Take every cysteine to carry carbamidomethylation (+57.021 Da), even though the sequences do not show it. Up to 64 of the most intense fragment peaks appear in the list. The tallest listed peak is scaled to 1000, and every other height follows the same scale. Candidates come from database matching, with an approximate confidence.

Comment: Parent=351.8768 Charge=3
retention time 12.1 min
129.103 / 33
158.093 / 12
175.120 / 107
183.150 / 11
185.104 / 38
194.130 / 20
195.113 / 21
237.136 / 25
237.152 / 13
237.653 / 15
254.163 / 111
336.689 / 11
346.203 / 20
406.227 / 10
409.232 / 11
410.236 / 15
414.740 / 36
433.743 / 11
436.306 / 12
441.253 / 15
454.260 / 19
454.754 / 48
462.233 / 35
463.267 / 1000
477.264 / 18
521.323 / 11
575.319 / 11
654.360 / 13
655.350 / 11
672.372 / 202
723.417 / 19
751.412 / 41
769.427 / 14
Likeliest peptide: KPRPIGTER
Estimated confidence: near certain
Alternatives: none in contention
Modifications: none | Elemental formula: C45H80N16O13 | Error: -0.5 ppm | Intensity explained: 83% | Bond coverage: 6 of 8 | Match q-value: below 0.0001 | Species: Trichoplusia ni
Assigned peaks:
mz,ion
158.093,y1-NH3
175.120,y1
254.163,internal PR
336.689,y6++
346.203,prec-NH3+++
406.227,y7-NH3++
414.740,y7++
454.260,y8-H2O++
454.754,y8-NH3++
462.233,y4
463.267,y8++
521.323,internal PRPIG
575.319,y5
654.360,y6-H2O
655.350,y6-NH3
672.372,y6

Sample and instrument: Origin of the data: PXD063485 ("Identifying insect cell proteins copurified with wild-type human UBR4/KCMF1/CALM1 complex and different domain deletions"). In terms of species, the sample is from Trichoplusia ni. Digestion protease: trypsin. Instrument = Orbitrap Exploris 480; fragmentation = HCD.